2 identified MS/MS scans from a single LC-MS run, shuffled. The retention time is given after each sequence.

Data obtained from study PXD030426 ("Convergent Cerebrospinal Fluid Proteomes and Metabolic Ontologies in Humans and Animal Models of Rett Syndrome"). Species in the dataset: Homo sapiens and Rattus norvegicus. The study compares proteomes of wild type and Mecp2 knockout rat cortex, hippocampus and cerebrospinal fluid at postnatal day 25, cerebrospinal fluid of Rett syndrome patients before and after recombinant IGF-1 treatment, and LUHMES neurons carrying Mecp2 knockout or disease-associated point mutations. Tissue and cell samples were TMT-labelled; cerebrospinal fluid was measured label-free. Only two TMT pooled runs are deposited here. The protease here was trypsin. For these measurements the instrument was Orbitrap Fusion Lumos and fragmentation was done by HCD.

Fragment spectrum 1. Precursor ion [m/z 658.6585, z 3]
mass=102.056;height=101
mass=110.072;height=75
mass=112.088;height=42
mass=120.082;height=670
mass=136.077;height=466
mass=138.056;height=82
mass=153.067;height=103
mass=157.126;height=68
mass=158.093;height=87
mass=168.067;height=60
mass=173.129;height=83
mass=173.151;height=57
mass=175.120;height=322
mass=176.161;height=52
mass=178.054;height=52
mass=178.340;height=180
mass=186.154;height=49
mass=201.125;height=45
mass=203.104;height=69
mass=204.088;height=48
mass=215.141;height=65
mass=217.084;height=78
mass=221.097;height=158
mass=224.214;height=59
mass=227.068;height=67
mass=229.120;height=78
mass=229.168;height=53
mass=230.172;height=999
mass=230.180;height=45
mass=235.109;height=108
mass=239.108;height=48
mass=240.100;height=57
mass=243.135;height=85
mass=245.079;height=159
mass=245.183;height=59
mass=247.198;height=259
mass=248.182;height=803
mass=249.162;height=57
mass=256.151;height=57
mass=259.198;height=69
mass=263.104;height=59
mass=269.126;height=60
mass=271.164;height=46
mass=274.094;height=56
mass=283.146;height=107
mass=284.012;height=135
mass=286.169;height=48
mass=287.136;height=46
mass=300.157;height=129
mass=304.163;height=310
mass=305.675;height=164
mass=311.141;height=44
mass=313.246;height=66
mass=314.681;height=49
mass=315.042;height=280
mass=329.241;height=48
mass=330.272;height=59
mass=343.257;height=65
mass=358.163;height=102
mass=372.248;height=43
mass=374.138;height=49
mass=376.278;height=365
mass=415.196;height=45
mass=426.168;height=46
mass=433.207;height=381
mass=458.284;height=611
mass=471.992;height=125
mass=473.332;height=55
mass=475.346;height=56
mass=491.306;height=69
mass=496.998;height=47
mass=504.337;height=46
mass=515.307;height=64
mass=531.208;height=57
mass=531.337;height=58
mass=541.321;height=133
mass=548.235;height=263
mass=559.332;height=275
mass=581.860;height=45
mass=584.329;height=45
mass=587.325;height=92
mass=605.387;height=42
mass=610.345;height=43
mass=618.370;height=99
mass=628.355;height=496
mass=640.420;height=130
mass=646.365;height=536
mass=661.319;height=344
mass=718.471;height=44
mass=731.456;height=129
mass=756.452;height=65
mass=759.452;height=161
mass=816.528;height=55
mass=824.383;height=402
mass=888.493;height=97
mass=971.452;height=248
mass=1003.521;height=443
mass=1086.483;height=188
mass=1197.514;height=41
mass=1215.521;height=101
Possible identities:
* [+229.1629]-K[+100.0160]TSLEDFYLDEER (prob. 90%)
Annotated peaks:
- 102.056: E immonium
- 112.088: R-NH3 immonium
- 120.082: F immonium
- 136.077: Y immonium
- 158.093: y1-NH3
- 173.129: int. SL-CO
- 175.120: y1
- 201.125: int. SL
- 215.141: int. LE-CO
- 217.084: int. ED-CO
- 227.068: int. ED-H2O
- 229.120: int. LD
- 230.172: intact tag
- 235.109: int. DF-CO
- 243.135: int. LE
- 245.079: int. ED
- 263.104: int. DF
- 271.164: b2-H2O^2
- 283.146: int. FY-CO
- 287.136: y2-NH3
- 304.163: y2
- 311.141: int. FY
- 314.681: b3-H2O^2
- 358.163: int. LED
- 415.196: y3-H2O
- 426.168: int. DFY
- 433.207: y3
- 458.284: b1
- 531.208: y4-NH3
- 531.337: a2
- 541.321: b2-H2O
- 548.235: y4
- 559.332: b2
- 618.370: a3
- 628.355: b3-H2O
- 646.365: b3
- 661.319: y5
- 731.456: a4
- 759.452: b4
- 824.383: y6
- 888.493: b5
- 971.452: y7
- 1003.521: b6
- 1086.483: y8
- 1197.514: y9-H2O
- 1215.521: y9
tR = 84.4 min

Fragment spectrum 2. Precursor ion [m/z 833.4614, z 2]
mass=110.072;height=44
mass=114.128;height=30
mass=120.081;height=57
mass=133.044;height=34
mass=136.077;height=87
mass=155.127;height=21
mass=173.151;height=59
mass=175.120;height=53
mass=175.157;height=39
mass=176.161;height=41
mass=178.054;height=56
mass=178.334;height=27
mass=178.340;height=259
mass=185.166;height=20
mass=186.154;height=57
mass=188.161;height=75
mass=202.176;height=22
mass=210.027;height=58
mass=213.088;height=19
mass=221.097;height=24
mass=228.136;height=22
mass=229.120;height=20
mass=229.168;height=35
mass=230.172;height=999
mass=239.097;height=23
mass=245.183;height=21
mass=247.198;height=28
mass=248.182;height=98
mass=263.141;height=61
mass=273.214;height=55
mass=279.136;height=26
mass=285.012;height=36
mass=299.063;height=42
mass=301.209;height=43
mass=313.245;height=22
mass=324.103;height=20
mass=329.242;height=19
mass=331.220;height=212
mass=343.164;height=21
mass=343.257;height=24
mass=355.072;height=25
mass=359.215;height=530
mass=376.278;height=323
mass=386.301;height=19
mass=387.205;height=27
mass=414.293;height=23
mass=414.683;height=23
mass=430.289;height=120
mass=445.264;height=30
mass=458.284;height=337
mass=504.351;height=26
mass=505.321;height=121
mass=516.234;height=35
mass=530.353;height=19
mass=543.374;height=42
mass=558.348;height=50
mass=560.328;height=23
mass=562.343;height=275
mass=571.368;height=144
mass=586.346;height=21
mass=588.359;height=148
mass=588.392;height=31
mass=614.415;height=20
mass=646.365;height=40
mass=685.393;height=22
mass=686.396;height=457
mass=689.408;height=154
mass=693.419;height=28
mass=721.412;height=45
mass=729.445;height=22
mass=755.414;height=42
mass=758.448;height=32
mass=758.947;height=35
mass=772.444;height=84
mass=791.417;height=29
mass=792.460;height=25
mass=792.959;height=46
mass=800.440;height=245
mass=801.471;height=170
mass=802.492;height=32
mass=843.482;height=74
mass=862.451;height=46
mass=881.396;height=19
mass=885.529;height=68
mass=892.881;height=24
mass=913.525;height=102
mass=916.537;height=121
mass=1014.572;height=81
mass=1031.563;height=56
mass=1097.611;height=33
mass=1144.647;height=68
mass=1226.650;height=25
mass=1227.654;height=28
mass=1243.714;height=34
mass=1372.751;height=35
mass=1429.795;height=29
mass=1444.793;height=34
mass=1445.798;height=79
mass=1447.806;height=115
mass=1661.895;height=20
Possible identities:
* [+229.1629]-Q[+0.9840]VLDNLTM[+15.9949]EK[+229.1629] (prob. 99%)
Annotated peaks:
- 230.172: intact tag
- 331.220: a1
- 343.164: int. LDN
- 359.215: b1
- 376.278: y1
- 430.289: a2
- 458.284: b2
- 505.321: y2
- 543.374: a3
- 571.368: b3
- 588.359: y3-CH4SO
- 686.396: b4
- 689.408: y4-CH4SO
- 772.444: a5
- 800.440: b5
- 801.471: precursor-CH4SO^2
- 802.492: y5-CH4SO
- 885.529: a6
- 913.525: b6
- 916.537: y6-CH4SO
- 1014.572: b7
- 1031.563: y7-CH4SO
- 1097.611: b8-CH4SO
- 1144.647: y8-CH4SO
- 1226.650: b9-CH4SO
- 1227.654: b9-CH4SO iso1
- 1243.714: y9-CH4SO
tR = 71.2 min